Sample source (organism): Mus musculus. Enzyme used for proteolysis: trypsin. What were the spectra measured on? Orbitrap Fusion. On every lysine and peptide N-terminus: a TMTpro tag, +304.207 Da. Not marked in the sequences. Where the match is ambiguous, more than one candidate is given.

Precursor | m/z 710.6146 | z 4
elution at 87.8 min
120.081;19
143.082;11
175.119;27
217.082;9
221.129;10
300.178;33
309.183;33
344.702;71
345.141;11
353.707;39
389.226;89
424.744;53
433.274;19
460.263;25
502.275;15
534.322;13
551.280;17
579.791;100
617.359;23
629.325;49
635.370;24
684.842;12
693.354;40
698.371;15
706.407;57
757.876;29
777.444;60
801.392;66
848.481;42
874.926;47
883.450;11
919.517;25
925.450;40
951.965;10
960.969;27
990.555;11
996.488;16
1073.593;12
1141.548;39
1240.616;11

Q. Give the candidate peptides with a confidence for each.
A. QTTAAAAATFSEQVGGGSGGAGRGGAAAR, 99%

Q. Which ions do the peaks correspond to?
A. 120.081: F immonium, 143.082: int(AA), 175.119: y1, 217.082: int(SE), 345.141: int(SEQ), 433.274: b1, 502.275: y6, 534.322: b2, 551.280: y14++, 579.791: y15++, 617.359: b3-H2O, 629.325: y16++, 635.370: b3, 684.842: y17-NH3++, 693.354: y17++, 698.371: y8-NH3, 706.407: b4, 757.876: y18++, 777.444: b5, 801.392: y19++, 848.481: b6, 874.926: y20++, 883.450: y11-NH3, 919.517: b7, 925.450: y21++, 951.965: y22-H2O++, 960.969: y22++, 990.555: b8, 996.488: y23++, 1073.593: b9-H2O, 1141.548: y15-NH3, 1240.616: y16-NH3

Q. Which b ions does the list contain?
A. b1, b2, b3, b4, b5, b6, b7 and b8.

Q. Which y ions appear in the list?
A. y1, y6, y14, y15, y16, y17, y18, y19, y20, y21, y22 and y23.